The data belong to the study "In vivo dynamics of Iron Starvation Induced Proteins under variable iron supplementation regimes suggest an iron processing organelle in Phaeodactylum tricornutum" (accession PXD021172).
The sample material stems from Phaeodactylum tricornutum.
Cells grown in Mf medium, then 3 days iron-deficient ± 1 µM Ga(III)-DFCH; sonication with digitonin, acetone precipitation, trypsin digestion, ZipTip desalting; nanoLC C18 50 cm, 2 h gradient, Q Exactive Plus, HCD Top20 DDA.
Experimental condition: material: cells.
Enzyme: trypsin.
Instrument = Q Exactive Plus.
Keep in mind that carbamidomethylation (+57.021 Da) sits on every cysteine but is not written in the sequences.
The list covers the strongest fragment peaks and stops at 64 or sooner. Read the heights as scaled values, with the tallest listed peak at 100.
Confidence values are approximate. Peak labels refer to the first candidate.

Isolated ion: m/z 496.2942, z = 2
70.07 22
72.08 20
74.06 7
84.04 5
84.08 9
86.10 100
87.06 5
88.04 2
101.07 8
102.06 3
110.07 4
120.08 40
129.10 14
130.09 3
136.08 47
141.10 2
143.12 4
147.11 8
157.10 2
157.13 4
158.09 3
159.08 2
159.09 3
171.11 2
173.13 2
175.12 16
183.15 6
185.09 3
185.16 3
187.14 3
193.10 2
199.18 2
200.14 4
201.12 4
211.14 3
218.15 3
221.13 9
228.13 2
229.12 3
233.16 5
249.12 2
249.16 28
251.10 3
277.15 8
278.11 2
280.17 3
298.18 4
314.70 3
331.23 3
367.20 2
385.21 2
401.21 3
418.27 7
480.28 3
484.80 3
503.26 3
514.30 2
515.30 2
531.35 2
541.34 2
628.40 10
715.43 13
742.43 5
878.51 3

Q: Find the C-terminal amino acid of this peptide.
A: Lysine (K).

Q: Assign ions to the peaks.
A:
y1 +K: 147.11
y2 +A: 218.15
y3 +L: 331.23
y4 +S: 418.27
y5 +I: 531.35
y6 +P: 628.40
y6++: 314.70
y7 +S: 715.43
y8 +Y: 878.51
b2 +LY: 277.15
y1-H2O: 129.10
y1-NH3: 130.09
y2-H2O: 200.14
y2-NH3: 201.12
a2: 249.16
int(SP-CO): 157.10
int(PI-CO): 183.15
int(SP): 185.09
int(PI): 211.14
int(YS): 251.10
int(SPI-H2O): 280.17
int(SPI): 298.18
int(SPIS): 385.21
P immonium: 70.07
K-NH3 immonium: 84.08
L/I immonium: 86.10
Y immonium: 136.08

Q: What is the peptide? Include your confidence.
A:
* LYSPISLAK, near certain

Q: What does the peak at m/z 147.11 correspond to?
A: m/z 147.11 is assigned as y1, that is, the last residue (K), charge 1+.

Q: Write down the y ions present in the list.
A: y1, y2, y3, y4, y5, y6, y7 and y8.

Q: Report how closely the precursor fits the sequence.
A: The expected m/z is 496.2948, making the error -1.1 ppm.

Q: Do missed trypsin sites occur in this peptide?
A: No missed sites.